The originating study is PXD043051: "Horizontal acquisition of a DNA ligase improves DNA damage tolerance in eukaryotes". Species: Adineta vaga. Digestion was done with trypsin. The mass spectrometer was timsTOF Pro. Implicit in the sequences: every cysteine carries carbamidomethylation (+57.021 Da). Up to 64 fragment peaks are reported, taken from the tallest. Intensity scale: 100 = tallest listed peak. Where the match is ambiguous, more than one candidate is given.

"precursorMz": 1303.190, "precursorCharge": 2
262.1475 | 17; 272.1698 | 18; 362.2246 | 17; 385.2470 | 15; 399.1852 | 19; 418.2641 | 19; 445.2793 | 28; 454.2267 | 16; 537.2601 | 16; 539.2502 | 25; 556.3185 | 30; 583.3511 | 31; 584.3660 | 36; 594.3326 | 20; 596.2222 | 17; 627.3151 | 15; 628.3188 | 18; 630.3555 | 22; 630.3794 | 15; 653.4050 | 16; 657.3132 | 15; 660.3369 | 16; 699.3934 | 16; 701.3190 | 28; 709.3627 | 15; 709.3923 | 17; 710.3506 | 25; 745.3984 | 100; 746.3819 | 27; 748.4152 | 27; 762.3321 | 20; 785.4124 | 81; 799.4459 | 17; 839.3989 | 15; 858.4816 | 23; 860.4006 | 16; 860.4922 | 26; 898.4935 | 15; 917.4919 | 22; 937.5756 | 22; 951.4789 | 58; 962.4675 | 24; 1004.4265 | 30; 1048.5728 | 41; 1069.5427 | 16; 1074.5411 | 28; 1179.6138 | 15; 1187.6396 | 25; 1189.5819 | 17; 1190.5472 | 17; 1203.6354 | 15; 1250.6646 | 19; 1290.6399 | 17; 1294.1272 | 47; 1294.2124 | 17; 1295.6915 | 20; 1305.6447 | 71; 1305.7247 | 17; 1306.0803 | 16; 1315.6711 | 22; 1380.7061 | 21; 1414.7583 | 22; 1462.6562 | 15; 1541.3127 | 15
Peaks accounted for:
y2 +PR	272.1698
y5 +PTL	583.3511
y7 +SD	785.4124
y8 +I	898.4935
b5	594.3326
b6 +D	709.3627
b8 +EL	951.4789
y12-NH3	1295.6915
Matches:
  ITHEIDELTQIVTDVISDPTLPR [90%]
Modified residues: none; Molecular formula: C114H189N29O40; Matched intensity: 17%; Backbone bonds with an ion: 7 of 22; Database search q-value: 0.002; Observed mass: 2604.365 Da